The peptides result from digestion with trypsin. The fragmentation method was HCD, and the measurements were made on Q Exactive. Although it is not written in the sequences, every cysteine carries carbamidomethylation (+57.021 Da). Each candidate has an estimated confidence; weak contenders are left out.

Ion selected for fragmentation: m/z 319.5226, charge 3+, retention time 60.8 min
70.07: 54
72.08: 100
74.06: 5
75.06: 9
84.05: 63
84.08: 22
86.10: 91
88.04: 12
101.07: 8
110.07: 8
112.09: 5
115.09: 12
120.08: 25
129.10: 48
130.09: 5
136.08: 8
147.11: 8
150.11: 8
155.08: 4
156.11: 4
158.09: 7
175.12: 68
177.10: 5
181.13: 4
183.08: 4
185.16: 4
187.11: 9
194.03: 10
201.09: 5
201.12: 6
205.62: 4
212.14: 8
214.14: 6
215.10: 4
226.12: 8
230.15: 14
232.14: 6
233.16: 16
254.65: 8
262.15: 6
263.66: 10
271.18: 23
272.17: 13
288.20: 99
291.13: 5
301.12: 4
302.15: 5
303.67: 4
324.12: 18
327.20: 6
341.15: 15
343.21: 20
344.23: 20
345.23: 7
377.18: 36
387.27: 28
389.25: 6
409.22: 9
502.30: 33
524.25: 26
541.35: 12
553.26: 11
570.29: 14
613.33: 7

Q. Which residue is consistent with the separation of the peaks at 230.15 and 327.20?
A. Observed difference: 97.05. Matching residue: proline (P). Residue mass: 97.05.

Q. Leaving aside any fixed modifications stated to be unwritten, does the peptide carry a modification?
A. No, nothing to report.

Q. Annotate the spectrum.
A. {"imm(V)": 72.08, "y2": 288.20, "imm(L/I)": 86.10, "y1": 175.12, "imm(Q-NH3)": 84.05, "imm(P)": 70.07, "y4": 502.30, "y3": 387.27, "y2-NH3": 271.18, "imm(K-NH3)": 84.08, "internal PQD": 341.15, "b2": 230.15, "b5": 570.29, "imm(D)": 88.04, "b5-NH3": 553.26, "internal DV-CO": 187.11, "b2-H2O": 212.14, "internal PQ": 226.12, "imm(Q)": 101.07, "y5-NH3": 613.33, "y1-NH3": 158.09, "b3": 327.20, "imm(T)": 74.06, "imm(R-NH3)": 112.09, "internal DV": 215.10}

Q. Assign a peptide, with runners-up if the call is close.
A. KTPQDVLR
Confidence in the match: 99%

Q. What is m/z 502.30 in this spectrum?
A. At m/z 502.30 the ion is y4, which denotes the last 4 residues (DVLR), charge 1+.

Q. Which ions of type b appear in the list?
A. b2, b3 and b5.

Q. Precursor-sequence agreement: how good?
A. The theoretical value, m/z 319.5223, yields a relative error of +0.9 ppm.